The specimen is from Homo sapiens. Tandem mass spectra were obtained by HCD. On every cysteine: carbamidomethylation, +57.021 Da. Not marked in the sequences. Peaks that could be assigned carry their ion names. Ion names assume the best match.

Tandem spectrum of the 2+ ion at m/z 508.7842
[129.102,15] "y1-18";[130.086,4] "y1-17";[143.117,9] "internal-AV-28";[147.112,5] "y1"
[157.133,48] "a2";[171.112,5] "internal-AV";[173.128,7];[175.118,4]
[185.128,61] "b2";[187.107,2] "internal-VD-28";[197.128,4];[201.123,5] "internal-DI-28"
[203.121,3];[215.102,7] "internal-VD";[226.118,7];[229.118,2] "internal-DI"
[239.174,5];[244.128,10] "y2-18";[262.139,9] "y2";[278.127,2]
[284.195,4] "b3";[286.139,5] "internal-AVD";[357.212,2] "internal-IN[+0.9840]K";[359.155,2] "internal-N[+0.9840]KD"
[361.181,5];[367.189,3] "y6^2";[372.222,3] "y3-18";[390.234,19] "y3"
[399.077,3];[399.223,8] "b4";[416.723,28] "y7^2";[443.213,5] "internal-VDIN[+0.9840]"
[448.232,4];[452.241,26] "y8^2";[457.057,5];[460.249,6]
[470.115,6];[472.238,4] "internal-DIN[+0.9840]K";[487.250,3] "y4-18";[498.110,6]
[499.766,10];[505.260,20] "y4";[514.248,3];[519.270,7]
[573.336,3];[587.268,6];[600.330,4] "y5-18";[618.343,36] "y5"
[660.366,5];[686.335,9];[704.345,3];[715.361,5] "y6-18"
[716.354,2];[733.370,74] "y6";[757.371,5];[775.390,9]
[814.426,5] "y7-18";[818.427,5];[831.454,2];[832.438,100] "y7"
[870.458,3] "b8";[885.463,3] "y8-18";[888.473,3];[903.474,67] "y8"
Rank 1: IAVDIN[+0.9840]KDK
Estimated probability: 0.99
Modified residues: deamidation on N6; Calculated monoisotopic mass: 1015.5550 Da; Precursor error: -1.1 ppm; Intensity explained: 81%; Bonds covered: 8 of 8; Measured neutral mass: 1015.554 Da